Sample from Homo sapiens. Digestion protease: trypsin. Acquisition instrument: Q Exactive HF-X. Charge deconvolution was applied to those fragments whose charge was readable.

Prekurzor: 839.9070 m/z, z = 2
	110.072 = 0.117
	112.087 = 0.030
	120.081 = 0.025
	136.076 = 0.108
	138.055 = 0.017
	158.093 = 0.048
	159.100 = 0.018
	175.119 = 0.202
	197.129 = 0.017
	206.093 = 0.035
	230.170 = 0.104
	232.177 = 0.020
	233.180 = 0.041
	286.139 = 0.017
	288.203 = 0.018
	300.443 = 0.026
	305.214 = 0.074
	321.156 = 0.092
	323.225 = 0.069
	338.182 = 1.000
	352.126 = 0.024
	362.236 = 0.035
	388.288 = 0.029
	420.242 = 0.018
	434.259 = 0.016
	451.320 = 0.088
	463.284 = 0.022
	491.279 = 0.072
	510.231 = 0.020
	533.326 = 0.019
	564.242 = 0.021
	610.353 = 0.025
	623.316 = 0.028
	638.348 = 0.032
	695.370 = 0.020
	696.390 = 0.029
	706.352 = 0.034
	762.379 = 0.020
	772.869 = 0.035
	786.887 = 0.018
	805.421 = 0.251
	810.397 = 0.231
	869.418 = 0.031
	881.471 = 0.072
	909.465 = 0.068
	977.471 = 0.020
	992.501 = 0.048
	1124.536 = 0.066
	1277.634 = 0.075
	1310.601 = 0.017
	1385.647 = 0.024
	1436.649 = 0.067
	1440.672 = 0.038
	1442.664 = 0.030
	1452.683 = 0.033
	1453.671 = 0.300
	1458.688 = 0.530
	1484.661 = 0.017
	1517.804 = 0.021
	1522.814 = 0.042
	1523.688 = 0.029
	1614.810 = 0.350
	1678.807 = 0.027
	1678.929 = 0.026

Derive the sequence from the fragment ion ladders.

The 2+ precursor at m/z 839.9070 corresponds to a neutral mass of 1677.799 Da.

y ladder, read from the C-terminal end, beginning with water plus a proton (19.018):
y1 175.119: +156.101 = R
y2 338.182: +163.063 = Y
y4 510.231: +172.049 = possibly D + G (order not shown)
y5 623.316: +113.085 = L/I
y7 869.418: +246.102 = possibly M(+15.99) + V (order not shown)
Last y ion to MH+: 809.39 = a gap (residues unknown)

b-ion series, N-terminus onward, starting at 1.007 (a proton):
b1 362.236: +361.229 = G with the terminal +304.21
b2 491.279: +129.043 = E
b3 638.348: +147.069 = F
b4 695.370: +57.022 = G
b5 810.397: +115.027 = D
b6 909.465: +99.068 = V

b 909.465 plus y 623.316 differs from the neutral mass plus two protons by 147.03 = M(+15.99)

That gives (tmtpro)-GEFGDVM(ox)L{172.049}YR; these steps do not settle the rest. L is written for L/I.

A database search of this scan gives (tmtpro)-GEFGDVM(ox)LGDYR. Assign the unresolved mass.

- GD: calculated 172.048, observed 172.049
The peptide's calculated mass is 1677.799 Da.

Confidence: very strong, 99%
Interpreted peaks:
imm R-17	112.087
imm F	120.081
imm Y	136.076
y1-17	158.093
y1	175.119
int(LGD)	286.139
intact tag	305.214
y2-17	321.156
y2	338.182
b1	362.236
a2	463.284
b2	491.279
y4	510.231
a3	610.353
y5	623.316
b3	638.348
b4	695.370
y6-64	706.352
y7-64	805.421
b5	810.397
y7	869.418
a6	881.471
b6	909.465
y9-64	977.471
b7-64	992.501
y10-64	1124.536
b10-64	1277.634
prec	1678.807